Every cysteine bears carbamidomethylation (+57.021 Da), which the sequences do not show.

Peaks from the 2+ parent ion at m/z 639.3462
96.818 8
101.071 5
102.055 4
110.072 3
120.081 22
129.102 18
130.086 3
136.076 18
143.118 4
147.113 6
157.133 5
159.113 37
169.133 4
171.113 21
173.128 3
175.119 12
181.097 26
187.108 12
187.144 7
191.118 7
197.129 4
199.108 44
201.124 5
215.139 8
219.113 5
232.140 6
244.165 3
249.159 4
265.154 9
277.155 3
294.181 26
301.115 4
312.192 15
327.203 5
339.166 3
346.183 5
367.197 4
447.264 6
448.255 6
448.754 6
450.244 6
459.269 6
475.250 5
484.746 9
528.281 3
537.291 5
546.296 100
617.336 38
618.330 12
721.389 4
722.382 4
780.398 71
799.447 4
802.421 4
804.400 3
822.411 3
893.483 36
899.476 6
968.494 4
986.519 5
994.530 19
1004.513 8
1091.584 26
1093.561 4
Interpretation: SVPTIYASLNGR
Probability correct: 0.99
Error: +0.2 ppm; Cleavages seen: 10 of 11; Precursor neutral mass: 1276.678 Da; Cleavage: one end was not made by the enzyme
Peak labels: 175.119 is y1, 232.140 is y2, 346.183 is y3, 459.269 is y4, 546.296 is y5, 617.336 is y6, 780.398 is y7, 893.483 is y8, 994.530 is y9, 1091.584 is y10, 187.108 is b2, 537.291 is y10-H2O^2, 367.197 is b4-H2O, 159.113 is a2, 169.133 is VP-CO internal, 171.113 is PT-CO internal, 173.128 is SL-CO internal, 181.097 is PT-H2O internal, 187.144 is TI-CO internal, 197.129 is VP internal, 199.108 is PT internal, 201.124 is SL internal, 215.139 is TI internal, 249.159 is IY-CO internal, 277.155 is IY internal, 294.181 is PTI-H2O internal, 312.192 is PTI internal, 136.076 is imm(Y)

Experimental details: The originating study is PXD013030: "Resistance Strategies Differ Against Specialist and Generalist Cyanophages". Sample details: organism: Synechococcus; treatment: uninfected. For digestion, trypsin was used. The measurements used Q Exactive as the mass spectrometer and HCD for fragmentation.